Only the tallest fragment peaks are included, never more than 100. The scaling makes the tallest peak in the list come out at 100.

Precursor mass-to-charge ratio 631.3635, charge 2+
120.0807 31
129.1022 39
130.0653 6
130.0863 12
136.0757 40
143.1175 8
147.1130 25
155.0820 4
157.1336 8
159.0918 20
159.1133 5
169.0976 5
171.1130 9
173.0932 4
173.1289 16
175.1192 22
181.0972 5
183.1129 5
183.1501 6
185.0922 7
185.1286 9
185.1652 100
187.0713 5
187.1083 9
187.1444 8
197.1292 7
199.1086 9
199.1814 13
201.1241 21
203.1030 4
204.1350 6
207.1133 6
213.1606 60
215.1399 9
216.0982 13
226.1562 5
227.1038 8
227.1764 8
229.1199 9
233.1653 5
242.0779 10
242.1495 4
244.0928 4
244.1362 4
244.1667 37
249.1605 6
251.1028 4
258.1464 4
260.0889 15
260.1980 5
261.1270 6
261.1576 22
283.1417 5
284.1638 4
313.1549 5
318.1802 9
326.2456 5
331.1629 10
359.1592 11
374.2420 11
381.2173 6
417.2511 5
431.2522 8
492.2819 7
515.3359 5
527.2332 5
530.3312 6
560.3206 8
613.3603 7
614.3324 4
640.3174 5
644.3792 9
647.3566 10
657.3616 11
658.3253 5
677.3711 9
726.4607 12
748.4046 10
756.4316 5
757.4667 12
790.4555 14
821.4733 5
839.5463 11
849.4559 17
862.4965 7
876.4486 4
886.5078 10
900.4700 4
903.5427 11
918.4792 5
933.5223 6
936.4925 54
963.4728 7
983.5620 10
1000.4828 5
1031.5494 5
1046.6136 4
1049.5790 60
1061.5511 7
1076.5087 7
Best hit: LVLSTTSWLGGK, 99%
Modifications: none
Theoretical neutral mass: 1260.7078 Da
Precursor error: +3.7 ppm
Explained intensity: 41%
Bonds covered: 10 of 11
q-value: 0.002
Peaks accounted for: 129.1022: y1-H2O, 130.0863: y1-NH3, 147.1130: y1, 159.0918: immonium W, 185.1652: a2, 187.1083: y2-NH3, 204.1350: y2, 213.1606: b2, 261.1576: y3, 326.2456: b3, 374.2420: y4, 560.3206: y5, 647.3566: y6, 748.4046: y7, 849.4559: y8, 918.4792: y9-H2O, 936.4925: y9, 983.5620: b9-H2O, 1031.5494: y10-H2O, 1049.5790: y10
Apparently also in the isolation window: GSDVIIM[+15.9949]LVGNK [z=2] - 260.0889: b3, 318.1802: y3, 359.1592: b4, 417.2511: y4, 530.3312: y5, 677.3711: y6, 790.4555: y7, 903.5427: y8

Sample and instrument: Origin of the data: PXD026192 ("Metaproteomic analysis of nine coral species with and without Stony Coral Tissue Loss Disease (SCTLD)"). Recorded for this sample: organism: Pseudodiploria strigosa; material: coral nubbin (tissue with skeleton). Protease: trypsin. The peptides were measured on Orbitrap Fusion Lumos.